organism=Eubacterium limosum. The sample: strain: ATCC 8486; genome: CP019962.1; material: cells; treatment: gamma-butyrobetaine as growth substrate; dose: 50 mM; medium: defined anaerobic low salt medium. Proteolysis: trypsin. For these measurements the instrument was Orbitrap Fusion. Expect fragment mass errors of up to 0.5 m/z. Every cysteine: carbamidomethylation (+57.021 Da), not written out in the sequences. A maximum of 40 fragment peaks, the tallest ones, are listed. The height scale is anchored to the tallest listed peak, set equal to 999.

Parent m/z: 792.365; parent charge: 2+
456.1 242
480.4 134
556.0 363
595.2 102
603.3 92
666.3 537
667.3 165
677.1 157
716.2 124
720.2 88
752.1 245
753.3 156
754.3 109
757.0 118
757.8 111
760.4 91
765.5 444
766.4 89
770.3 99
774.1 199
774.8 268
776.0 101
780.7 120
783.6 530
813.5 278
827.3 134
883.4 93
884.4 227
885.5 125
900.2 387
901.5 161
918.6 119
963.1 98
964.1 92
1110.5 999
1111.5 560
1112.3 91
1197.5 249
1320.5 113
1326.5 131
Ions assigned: y4 = 480.4; y5 = 595.2; y6 = 666.3; y7 = 813.5; y8 = 884.4; y10 = 1110.5; y10²⁺ = 556.0; y11 = 1197.5; y12 = 1326.5; b4-H2O = 456.1; b8-H2O = 900.2; b12-H2O = 1320.5; prec-H2O²⁺ = 783.6; y6+i = 667.3; y8+i = 885.5; y10+i = 1111.5
Potential peptides: {"EQESPEAFADAYVK": "high"}
Intensity explained: 60%; Cleavages seen: 8 of 13; Precursor neutral mass: 1582.715 Da